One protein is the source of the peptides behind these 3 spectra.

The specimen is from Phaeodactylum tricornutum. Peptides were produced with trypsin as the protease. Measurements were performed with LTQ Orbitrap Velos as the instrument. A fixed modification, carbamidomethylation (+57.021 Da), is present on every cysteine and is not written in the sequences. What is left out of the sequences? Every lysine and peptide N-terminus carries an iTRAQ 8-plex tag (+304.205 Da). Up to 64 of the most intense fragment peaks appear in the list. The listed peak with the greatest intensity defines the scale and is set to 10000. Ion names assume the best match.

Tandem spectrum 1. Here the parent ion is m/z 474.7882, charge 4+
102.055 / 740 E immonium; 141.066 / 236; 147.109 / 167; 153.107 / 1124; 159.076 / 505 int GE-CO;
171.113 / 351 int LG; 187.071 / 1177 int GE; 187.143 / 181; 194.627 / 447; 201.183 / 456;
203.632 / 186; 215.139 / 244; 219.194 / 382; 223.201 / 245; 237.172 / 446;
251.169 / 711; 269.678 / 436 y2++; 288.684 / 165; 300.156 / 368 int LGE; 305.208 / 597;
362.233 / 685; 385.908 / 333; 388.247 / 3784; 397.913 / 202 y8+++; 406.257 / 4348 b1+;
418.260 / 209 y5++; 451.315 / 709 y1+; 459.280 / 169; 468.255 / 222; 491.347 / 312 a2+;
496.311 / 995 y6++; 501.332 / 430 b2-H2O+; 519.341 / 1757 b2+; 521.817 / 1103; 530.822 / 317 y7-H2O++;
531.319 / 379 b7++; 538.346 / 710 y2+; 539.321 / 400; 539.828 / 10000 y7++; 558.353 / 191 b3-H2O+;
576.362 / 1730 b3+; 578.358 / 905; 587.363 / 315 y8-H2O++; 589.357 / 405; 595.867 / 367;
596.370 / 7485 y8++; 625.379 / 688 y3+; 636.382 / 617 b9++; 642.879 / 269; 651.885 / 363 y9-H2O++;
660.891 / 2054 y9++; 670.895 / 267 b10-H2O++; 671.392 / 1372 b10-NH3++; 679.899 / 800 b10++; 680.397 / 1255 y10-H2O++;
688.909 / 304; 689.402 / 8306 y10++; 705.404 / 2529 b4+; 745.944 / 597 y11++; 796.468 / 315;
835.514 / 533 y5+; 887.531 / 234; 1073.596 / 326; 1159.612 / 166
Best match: TLGEISRPISSK (99%)

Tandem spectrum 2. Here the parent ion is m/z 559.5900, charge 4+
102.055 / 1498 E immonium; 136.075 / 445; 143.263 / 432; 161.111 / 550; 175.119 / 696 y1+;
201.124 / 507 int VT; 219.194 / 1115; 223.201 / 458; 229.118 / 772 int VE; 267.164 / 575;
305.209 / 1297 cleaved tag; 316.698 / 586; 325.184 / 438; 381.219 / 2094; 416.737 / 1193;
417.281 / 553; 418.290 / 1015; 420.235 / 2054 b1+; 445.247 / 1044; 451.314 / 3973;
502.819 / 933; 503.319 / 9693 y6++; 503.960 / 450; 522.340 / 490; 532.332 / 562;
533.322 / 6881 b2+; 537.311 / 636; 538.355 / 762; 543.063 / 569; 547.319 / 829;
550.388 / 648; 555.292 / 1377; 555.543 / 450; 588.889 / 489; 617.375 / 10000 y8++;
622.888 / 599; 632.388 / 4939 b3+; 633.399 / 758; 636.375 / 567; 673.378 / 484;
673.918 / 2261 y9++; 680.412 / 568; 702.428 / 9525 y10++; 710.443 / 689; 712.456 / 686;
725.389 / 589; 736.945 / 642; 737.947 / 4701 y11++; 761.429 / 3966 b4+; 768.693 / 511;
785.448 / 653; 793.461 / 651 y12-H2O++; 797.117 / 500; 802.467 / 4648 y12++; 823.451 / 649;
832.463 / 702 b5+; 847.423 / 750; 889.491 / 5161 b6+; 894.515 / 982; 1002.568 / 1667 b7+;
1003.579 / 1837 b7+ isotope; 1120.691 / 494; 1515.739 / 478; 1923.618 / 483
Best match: DLVEAGIIDPTKVTR (90%)

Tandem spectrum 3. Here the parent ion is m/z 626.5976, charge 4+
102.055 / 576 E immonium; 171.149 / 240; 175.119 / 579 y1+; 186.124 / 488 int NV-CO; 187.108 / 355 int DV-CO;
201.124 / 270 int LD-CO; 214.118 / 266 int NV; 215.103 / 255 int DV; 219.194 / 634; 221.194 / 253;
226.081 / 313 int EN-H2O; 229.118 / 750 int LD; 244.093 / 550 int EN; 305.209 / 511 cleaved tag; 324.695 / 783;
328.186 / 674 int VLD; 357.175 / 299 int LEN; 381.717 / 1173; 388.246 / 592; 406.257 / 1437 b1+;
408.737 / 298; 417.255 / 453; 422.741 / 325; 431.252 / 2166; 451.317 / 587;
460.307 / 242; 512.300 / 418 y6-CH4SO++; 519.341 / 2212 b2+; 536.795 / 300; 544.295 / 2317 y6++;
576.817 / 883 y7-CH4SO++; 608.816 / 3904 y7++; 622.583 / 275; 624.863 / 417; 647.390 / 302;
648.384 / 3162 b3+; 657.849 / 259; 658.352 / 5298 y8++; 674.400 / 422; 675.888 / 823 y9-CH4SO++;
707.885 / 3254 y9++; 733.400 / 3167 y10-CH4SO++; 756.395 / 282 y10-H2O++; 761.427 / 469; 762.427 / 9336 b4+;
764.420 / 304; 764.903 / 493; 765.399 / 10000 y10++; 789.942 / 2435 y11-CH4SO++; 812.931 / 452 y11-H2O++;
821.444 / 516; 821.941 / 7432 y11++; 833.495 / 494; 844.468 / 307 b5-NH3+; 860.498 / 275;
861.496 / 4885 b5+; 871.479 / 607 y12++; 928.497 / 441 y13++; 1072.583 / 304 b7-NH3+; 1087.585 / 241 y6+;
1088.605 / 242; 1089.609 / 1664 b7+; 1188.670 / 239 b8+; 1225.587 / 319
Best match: TLENVLDVVEGM[Oxidation]KFER (99%)

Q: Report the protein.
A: Mitochondria-targeted chaperonin (CPN60_1, B7FQ72).

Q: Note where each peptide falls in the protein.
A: TLGEISRPISSK (154-165), TLENVLDVVEGMKFER (206-221), DLVEAGIIDPTKVTR (516-530).

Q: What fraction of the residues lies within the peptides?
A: 43 of 579 residues covered (7%).